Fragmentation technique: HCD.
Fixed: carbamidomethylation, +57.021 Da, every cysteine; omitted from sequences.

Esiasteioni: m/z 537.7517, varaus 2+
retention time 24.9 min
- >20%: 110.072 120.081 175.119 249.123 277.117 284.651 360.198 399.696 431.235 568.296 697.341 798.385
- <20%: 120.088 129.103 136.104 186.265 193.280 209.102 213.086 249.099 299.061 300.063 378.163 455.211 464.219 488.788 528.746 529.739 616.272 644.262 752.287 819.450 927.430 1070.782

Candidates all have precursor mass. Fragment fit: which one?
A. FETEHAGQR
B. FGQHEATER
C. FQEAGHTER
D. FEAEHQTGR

Answer: A
The matched b and y ions number 13 for A, 3 for B, 3 for C and 6 for D.

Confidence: 99%
Peaks accounted for: 175.119: y1, 360.198: y3, 431.235: y4, 568.296: y5, 284.651: y5^2, 697.341: y6, 798.385: y7, 399.696: y7^2, 927.430: y8, 464.219: y8^2, 277.117: b2, 378.163: b3, 644.262: b5, 455.211: y8-H2O^2, 249.123: a2, 616.272: a5, 528.746: prec-H2O^2, 209.102: int(HA), 110.072: immonium H, 120.081: immonium F